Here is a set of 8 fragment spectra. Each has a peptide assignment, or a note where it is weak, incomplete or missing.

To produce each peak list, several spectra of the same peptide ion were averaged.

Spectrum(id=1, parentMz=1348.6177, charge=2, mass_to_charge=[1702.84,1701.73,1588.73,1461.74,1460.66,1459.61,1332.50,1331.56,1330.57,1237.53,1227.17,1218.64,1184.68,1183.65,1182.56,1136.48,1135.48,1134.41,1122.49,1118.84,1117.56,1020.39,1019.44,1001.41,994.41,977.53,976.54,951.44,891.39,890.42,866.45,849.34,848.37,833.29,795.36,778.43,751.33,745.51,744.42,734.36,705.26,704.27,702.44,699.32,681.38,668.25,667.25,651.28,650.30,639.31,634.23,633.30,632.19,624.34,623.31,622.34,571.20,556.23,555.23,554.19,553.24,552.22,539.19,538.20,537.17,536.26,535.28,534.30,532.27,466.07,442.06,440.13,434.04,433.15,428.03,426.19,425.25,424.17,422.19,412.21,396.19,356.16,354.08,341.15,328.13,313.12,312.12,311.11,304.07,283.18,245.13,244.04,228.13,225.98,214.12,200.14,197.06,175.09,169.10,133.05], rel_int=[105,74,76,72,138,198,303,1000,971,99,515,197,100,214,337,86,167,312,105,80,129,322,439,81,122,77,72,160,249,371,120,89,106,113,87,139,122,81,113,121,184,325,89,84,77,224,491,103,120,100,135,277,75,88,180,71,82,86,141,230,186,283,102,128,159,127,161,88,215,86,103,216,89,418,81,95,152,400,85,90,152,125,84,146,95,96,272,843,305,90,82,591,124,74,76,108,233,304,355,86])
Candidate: DQPVNIQAQNQ(+0.98)EPVDEGEATVEER
ID confidence: more likely than not
Runners-up: DQPVNIQAQN(+0.98)QEPVDEGEATVEER (less likely)
Localization is not certain.
Identified fragments under the best match:
  1331.56 y12 13C
  1330.57 y12
  244.04 b2
  1227.17 y22(2+)
  667.25 b6
  1019.44 y9
  433.15 y3
  890.42 y8
  704.27 y6
  1020.39 y9 13C
  1134.41 y10
  304.07 y2
  175.09 y1
  633.30 y5
  891.39 y8 13C
  554.19 b5
  668.25 b6 13C
  440.13 b4
  532.27 y4
  1459.61 y13
  705.26 y6 13C
  1135.48 y10 13C
  951.44 y17(2+)
  537.17 b5-17
  341.15 b3
  1460.66 y13 13C
  634.23 y5 13C
  994.41 b9
  650.30 b6-17
  866.45 b8
  833.29 y7
  848.37 b8-18
  639.31 a6
  1237.53 b11
  412.21 a4
  434.04 y3 13C
  795.36 b7
  422.19 b4-18
  1001.41 y9-18
  977.53 b9-17
  1588.73 y14
  225.98 b2-18
  976.54 b9-18

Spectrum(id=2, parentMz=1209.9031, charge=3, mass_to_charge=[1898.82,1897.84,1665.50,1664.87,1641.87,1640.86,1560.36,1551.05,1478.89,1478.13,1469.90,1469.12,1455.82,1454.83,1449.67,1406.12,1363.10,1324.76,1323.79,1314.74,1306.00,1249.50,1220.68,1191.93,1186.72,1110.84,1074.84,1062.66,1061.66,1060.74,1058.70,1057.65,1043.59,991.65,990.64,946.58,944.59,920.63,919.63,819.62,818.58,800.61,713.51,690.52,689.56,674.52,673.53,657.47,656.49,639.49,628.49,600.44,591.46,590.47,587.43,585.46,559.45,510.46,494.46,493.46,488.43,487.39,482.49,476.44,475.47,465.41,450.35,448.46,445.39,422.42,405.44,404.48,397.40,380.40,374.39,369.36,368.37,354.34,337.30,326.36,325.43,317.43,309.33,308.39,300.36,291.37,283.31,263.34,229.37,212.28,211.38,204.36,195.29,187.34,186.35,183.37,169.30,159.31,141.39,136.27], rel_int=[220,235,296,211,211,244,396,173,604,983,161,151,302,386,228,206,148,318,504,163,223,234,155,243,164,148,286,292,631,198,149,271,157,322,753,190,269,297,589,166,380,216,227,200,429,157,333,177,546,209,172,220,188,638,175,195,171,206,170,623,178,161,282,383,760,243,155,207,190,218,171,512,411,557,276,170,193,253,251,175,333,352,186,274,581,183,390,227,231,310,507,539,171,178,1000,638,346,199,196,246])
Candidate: ANNPLYGSSLIDYAHIEQ(+0.98)WMDFAATEVDASIGK
ID confidence: almost certain
Identified fragments:
  186.35 b2 or y2-18
  1478.13 y27(2+)
  475.47 y5
  990.64 y10
  590.47 y6
  1061.66 y11
  919.63 y9
  300.36 b3
  656.49 b6-17
  204.36 y2
  404.48 y4
  1323.79 y13
  689.56 y7
  397.40 b4
  283.31 b3-17
  1454.83 y14
  818.58 y8
  317.43 y3
  673.53 b6
  991.65 y10 13C
  1324.76 y13 13C
  1455.82 y14 13C
  920.63 y9 13C
  1062.66 y11 13C
  136.27 immonium Y
  1640.86 y15
  713.51 b7-17
  800.61 y8-18 or b8-17
  1664.87 y30(2+)
  1641.87 y15 13C
  1406.12 b25(2+) or y25(2+)
  510.46 b5
  690.52 y7 13C
  591.46 y6 13C
  657.47 b6-17 13C
  1551.05 y28-18(2+)
  405.44 y4 13C
  819.62 y8 13C
  1186.72 y32(3+)
  674.52 b6 13C
  1110.84 y20(2+)
  1363.10 y24(2+)

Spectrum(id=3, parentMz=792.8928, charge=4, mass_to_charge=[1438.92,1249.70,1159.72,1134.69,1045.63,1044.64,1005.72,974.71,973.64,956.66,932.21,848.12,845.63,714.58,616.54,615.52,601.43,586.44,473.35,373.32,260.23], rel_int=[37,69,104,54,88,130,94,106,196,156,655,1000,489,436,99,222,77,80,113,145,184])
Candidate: ADTHLIEGAGHFQMEGPAFDAQMVEIIIK
ID confidence: highly likely
Identified fragments:
  848.12 b16(2+)
  932.21 b18(2+)
  845.63 y7
  714.58 y6
  615.52 y5
  973.64 y8
  260.23 y2
  956.66 y8-17
  373.32 y3
  1044.64 y9
  974.71 y8 13C
  1159.72 y10
  616.54 y5 13C
  1005.72 b19(2+)
  1045.63 y9 13C
  1249.70 b12

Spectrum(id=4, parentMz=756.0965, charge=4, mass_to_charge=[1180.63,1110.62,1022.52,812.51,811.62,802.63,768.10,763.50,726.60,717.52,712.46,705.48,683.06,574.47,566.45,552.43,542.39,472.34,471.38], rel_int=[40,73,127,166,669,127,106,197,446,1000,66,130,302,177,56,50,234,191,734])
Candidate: DADGHGTHTATTAAGSVAYGASMEGYAPGVAK
ID confidence: highly likely
Identified fragments:
  717.52 b16-18(2+)
  471.38 y5
  811.62 b18(2+)
  726.60 b16(2+)
  683.06 b15(2+)
  542.39 y6
  472.34 y5 13C
  574.47 b12-18(2+)
  705.48 y7
  1022.52 y10
  802.63 b18-18(2+)
  1180.63 y12

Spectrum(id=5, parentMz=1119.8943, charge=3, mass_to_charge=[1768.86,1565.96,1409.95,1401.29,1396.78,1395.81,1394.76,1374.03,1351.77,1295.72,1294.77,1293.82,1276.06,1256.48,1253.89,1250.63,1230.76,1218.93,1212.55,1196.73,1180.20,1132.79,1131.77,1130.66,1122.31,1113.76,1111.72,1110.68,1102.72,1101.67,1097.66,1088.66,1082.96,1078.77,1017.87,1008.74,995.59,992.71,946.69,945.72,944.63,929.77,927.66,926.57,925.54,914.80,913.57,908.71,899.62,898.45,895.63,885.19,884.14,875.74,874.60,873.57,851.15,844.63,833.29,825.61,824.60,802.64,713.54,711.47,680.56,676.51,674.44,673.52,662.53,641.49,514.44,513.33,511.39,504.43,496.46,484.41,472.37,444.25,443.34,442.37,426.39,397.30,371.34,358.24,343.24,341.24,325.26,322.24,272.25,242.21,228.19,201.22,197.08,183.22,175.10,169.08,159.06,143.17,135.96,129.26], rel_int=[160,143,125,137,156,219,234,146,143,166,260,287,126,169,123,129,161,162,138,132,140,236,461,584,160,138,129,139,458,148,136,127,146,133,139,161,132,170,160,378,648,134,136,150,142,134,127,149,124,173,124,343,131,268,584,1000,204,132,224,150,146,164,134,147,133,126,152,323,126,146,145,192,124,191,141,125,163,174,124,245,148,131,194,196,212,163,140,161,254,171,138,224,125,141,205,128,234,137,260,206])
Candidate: AVAEAVATEALGMHN(+0.98)AGQAGLTYWAPNINIFR
ID confidence: less likely
Runners-up: AVAEAVATEALGMHNAGQ(+0.98)AGLTYWAPNINIFR (less likely); AVAEAVATEALGMHNAGQAGLTYWAPN(+0.98)INIFR (less likely)
Localization is not certain.
Identified fragments under the best match:
  873.57 y7
  944.63 y8
  1130.66 y9
  874.60 y7 13C
  1131.77 y9 13C
  945.72 y8 13C
  1293.82 y10
  1294.77 y10 13C
  442.37 b5
  159.06 immonium W
  1394.76 y11
  1395.81 y11 13C
  343.24 a4
  175.10 y1
  371.34 b4
  513.33 a6
  242.21 b3
  322.24 y2
  1374.03 y25(2+)
  1351.77 b14
  143.17 a2
  713.54 b8
  913.57 b10
  662.53 y5
  676.51 b14(2+)

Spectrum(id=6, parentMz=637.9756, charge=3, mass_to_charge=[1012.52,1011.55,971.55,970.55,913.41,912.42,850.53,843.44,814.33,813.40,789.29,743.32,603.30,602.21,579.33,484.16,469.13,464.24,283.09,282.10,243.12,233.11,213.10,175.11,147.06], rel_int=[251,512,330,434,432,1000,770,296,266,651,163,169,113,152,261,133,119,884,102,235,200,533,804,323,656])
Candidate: DPSSETFHVVAYDFGIK
ID confidence: highly likely
Identified fragments:
  912.42 y8
  464.24 y4
  213.10 b2
  850.53 y15(2+)
  147.06 y1
  813.40 y7
  233.11 y4(2+)
  1011.55 y9
  913.41 y8 13C
  814.33 y7 13C
  579.33 y5
  1012.52 y9 13C
  282.10 b3-18
  243.12 y2-17
  789.29 b14-18(2+)

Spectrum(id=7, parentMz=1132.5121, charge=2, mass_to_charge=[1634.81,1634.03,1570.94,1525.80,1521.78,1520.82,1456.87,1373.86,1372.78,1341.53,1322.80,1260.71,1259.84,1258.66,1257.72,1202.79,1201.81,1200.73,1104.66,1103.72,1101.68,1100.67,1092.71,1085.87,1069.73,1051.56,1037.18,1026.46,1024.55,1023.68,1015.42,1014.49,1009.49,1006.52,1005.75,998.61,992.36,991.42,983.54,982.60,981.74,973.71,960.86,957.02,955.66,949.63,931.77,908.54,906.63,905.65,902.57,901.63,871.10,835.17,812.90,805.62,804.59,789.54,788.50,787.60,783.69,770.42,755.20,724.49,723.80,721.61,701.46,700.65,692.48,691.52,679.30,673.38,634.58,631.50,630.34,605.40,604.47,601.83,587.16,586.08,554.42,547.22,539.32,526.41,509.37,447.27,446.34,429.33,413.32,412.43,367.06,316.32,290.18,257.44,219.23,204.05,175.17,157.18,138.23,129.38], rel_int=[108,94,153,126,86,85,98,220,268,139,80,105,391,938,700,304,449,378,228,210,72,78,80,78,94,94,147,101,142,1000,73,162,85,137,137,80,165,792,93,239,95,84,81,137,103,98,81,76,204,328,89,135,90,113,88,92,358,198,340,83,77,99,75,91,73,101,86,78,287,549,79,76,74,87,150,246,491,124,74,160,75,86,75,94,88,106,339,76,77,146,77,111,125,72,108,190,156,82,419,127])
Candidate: AM(+15.99)PSGGLN(+0.98)M(+15.99)DGPPTTLSGTGVDR
ID confidence: almost certain
Identified fragments:
  1023.68 y21(2+)
  1258.66 b13
  1257.72 y13
  691.52 y7
  604.47 y6
  1259.84 b13 13C
  1200.73 y12
  804.59 y8
  446.34 y4
  905.65 y9
  692.48 y7 13C
  1372.78 y14
  605.40 y6 13C
  1373.86 y14 13C
  1103.72 y11
  906.63 y9 13C
  175.17 y1
  630.34 b7
  1006.52 y10
  290.18 y2
  316.32 b3
  1634.81 y16
  219.23 b2
  447.27 y4 13C
  805.62 y8 13C
  157.18 y1-18
  931.77 y19(2+)
  429.33 y4-17
  673.38 y7-18

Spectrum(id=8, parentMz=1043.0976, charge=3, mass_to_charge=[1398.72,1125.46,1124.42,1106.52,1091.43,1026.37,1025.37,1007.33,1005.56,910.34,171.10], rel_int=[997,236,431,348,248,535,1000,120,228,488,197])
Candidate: (+42.01)-AGYPEDNQHELNGYDEEVDEEEGHPGR
ID confidence: about even
Identified fragments:
  1025.37 y9
  1026.37 y9 13C
  910.34 y8
  1124.42 y10
  1125.46 y10 13C
  1005.56 y26(3+)
  171.10 b2
  1007.33 y9-18

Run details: Taxon: Zea mays. Fragmentation mode: HCD. MS2 resolution: low (0.5 m/z tolerance).